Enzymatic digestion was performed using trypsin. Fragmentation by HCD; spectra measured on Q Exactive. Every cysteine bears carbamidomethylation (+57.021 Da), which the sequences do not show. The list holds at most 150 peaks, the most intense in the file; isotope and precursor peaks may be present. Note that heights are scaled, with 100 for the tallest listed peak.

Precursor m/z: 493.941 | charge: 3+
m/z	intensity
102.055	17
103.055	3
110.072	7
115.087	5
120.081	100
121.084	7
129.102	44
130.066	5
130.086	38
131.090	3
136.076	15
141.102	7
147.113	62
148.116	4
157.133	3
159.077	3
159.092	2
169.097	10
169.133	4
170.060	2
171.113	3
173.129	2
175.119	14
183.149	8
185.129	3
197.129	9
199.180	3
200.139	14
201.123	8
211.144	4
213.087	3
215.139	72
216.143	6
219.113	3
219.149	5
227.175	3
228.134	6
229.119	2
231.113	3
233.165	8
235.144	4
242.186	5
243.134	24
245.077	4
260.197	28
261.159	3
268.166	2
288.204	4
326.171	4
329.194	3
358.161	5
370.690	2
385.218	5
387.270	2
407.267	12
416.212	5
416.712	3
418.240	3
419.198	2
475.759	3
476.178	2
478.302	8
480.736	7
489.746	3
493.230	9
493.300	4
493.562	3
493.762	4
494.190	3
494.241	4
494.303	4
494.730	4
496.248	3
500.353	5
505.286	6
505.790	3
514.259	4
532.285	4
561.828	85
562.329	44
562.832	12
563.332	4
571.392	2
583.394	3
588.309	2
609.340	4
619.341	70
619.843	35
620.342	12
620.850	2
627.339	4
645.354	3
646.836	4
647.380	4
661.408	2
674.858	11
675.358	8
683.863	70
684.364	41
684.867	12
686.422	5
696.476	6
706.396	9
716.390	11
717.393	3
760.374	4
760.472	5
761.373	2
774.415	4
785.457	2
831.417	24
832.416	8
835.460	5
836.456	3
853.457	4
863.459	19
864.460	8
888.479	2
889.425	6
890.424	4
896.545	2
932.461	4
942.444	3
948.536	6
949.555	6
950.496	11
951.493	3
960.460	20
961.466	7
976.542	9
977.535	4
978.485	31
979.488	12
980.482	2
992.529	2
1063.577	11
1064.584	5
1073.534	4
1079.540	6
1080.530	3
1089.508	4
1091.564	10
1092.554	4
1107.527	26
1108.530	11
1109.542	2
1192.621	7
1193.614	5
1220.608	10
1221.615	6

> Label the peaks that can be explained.
147.113: y1 +K
260.197: y2 +I
407.267: y3 +F
478.302: y4 +A
609.340: y5 +M
706.396: y6 +P
853.457: y7 +F
505.286: y8++ +R
561.828: y9++ +I
619.341: y10++ +D
683.863: y11++ +E
243.134: b2 +LE
358.161: b3 +D
627.339: b5 +IR
774.415: b6 +F
1220.608: b10
129.102: y1-H2O
130.086: y1-NH3
242.186: y2-H2O
992.529: y8-NH3
674.858: y11-H2O++
215.139: a2
1192.621: a10
201.123: internal-DI-CO
219.113: internal-AF
229.119: internal-DI
233.165: internal-FI-CO
245.077: internal-ED
261.159: internal-FI
385.218: internal-DIR
514.259: internal-EDIR
532.285: internal-DIRF
102.055: imm. E
120.081: imm. F
121.084: imm. F M+1
131.090: y1-NH3 M+1
148.116: y1 M+1
216.143: a2 M+1
505.790: y8++ M+1
562.329: y9++ M+1
562.832: y9++ M+2
563.332: y9++ M+3
619.843: y10++ M+1
620.342: y10++ M+2
675.358: y11-H2O++ M+1
684.364: y11++ M+1
684.867: y11++ M+2
1221.615: b10 M+1

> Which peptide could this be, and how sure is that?
1. LEDIRFPMAFIK	99%